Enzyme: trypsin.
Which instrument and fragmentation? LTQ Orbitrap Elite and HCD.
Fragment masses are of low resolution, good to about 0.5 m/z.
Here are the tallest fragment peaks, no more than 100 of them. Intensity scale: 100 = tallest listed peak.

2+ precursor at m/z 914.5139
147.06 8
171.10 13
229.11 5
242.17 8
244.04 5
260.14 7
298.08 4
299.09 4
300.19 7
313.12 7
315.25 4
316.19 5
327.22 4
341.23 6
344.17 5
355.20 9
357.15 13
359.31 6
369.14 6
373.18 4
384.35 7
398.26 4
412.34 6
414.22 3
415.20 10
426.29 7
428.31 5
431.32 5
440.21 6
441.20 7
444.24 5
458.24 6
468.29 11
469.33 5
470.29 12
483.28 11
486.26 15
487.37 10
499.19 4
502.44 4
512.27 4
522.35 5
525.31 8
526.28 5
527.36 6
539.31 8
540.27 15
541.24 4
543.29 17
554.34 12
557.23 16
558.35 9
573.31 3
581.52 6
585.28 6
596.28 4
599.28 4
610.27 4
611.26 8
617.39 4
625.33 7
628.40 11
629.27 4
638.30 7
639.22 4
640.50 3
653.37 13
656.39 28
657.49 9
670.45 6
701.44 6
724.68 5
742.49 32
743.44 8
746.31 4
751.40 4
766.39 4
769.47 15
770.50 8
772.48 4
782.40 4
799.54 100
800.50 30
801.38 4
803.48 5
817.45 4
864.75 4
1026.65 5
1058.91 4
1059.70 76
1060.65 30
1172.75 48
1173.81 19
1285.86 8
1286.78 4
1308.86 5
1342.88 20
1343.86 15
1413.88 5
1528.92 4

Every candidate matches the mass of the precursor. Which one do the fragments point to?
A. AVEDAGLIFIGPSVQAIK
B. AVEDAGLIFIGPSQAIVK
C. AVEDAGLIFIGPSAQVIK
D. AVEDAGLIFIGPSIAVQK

Answer: C

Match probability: 99%
Assignments:
| m/z | ion |
|---|---|
| 147.06 | y1 |
| 171.10 | b2 |
| 242.17 | y2-H2O |
| 260.14 | y2 |
| 300.19 | b3 |
| 341.23 | y3-H2O |
| 359.31 | y3 |
| 415.20 | b4 |
| 458.24 | a5 |
| 468.29 | b5-H2O |
| 470.29 | y4-NH3 |
| 486.26 | b5 |
| 487.37 | y4 |
| 525.31 | b6-H2O |
| 543.29 | b6 |
| 628.40 | a7 or y6-NH3 |
| 638.30 | b7-H2O |
| 639.22 | b7-H2O M+1 |
| 656.39 | b7 |
| 657.49 | b7 M+1 |
| 742.49 | y7 |
| 743.44 | y7 M+1 |
| 751.40 | b8-H2O |
| 769.47 | b8 |
| 770.50 | b8 M+1 |
| 782.40 | y8-NH3 |
| 799.54 | y8 |
| 800.50 | y8 M+1 |
| 1059.70 | y10 |
| 1060.65 | y10 M+1 |
| 1172.75 | y11 |
| 1173.81 | y11 M+1 |
| 1285.86 | y12 |
| 1286.78 | y12 M+1 |
| 1342.88 | y13 |
| 1343.86 | y13 M+1 |
| 1413.88 | y14 |
| 1528.92 | y15 |